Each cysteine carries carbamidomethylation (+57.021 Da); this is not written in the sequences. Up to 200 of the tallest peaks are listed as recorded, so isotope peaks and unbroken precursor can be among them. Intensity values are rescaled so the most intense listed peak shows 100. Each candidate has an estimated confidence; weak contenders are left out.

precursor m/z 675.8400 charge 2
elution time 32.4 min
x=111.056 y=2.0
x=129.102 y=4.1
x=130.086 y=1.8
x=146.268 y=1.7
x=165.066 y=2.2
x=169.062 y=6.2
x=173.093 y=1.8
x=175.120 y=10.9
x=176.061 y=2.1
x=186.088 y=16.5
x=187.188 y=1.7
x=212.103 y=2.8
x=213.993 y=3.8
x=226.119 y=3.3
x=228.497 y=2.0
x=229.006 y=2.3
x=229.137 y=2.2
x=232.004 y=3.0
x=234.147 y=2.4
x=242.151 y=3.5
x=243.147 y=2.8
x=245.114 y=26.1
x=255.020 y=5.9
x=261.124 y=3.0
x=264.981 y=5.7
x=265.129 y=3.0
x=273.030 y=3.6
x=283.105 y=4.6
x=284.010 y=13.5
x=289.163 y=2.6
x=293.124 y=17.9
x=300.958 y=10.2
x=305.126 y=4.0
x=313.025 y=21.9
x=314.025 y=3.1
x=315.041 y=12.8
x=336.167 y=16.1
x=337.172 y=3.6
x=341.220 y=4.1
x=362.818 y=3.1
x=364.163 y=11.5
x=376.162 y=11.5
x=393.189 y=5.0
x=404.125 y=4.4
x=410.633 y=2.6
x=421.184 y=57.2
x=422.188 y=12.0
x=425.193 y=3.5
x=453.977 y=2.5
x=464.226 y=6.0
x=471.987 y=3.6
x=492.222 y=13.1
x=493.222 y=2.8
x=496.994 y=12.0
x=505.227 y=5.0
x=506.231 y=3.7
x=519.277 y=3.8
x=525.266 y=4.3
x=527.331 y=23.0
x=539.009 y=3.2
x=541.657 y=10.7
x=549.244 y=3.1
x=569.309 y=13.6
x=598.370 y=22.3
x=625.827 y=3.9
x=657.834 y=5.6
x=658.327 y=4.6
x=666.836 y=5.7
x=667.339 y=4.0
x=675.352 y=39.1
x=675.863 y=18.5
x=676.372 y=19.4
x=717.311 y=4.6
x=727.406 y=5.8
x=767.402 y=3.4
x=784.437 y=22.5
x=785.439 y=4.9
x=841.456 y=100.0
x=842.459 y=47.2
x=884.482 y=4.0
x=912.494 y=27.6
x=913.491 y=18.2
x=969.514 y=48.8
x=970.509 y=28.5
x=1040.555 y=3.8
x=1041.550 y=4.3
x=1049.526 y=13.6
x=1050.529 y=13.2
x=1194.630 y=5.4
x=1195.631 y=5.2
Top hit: (ac)-GGGPAGAGGEAPAALR
Assignment confidence: 0.99
Monoisotopic mass: 1349.6688 Da; Precursor error: -2.5 ppm; Explained intensity: 58%; Backbone bonds with an ion: 11 of 15; Source protein: Exosome complex component MTR3 (EXOSC6, Q5RKV6); Position in protein: 78-93; Protein's organism: Homo sapiens; Precursor neutral mass: 1349.665 Da; Order taken from the database: G1-G2, P12-L15
Fragment annotation:
m/z 175.12: y1
m/z 186.09: a3
m/z 212.10: int GGP
m/z 226.12: int GPA
m/z 293.12: b4-H2O
m/z 364.16: b5-H2O
m/z 421.18: b6-H2O
m/z 422.19: b6-H2O iso1
m/z 492.22: b7-H2O
m/z 493.22: b7-H2O iso1
m/z 527.33: y5
m/z 549.24: b8-H2O
m/z 569.31: y13^2+
m/z 598.37: y6
m/z 666.84: precursor-H2O^2+
m/z 667.34: precursor-H2O^2+ iso1
m/z 727.41: y7
m/z 767.40: y8-NH3
m/z 784.44: y8
m/z 785.44: y8 iso1
m/z 841.46: y9
m/z 842.46: y9 iso1
m/z 912.49: y10
m/z 913.49: y10 iso1
m/z 969.51: y11
m/z 970.51: y11 iso1
m/z 1040.56: y12
m/z 1041.55: y12 iso1
m/z 1194.63: y14
m/z 1195.63: y14 iso1

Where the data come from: The biological material was derived from Homo sapiens. enzyme=trypsin. The fragmentation method was HCD.